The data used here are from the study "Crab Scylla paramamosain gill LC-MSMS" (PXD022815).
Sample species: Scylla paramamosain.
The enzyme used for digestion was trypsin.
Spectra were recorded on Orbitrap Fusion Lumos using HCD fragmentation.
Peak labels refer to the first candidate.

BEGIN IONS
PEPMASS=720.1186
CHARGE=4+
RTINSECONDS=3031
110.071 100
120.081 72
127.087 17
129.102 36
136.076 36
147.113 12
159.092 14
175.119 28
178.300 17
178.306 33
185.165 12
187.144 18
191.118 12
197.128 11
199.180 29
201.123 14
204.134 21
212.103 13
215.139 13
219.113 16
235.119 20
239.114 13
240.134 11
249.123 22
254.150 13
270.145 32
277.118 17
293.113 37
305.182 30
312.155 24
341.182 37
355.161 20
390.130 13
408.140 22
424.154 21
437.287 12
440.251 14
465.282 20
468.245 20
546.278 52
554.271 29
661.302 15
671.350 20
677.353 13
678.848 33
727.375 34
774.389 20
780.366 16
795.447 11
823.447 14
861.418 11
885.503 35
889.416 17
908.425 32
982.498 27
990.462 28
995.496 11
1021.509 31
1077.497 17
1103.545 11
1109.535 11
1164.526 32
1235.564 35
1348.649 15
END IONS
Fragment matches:
y1 +R 175.119
y4 +HSF 546.278
y5 +D 661.302
y6 +L 774.389
y7 +D 889.416
y8 +T 990.462
y9 +S 1077.497
y10 +S 1164.526
y11 +A 1235.564
y12 +I 1348.649
b2 +FE 277.118
b3 +M(+15.99) 424.154
b12-H2O^2 671.350
a2 249.123
internal PVD 312.155
internal KPVD 440.251
imm. H 110.071
imm. F 120.081
ID: FEM(+15.99)VLGQKPVDVAVIASSTDLDHSFR
Estimated probability: 0.90
Other contenders: n/a
Modifications: oxidation on M3; Elemental formula: C127H201N33O41S; Mass error: +2.6 ppm; Cleavages seen: 12 of 25; From protein: Alpha-2-macroglobulin (O3P69_017494, A0AAW0TWQ8); Position in protein: 1304-1329; Taxon: Scylla paramamosain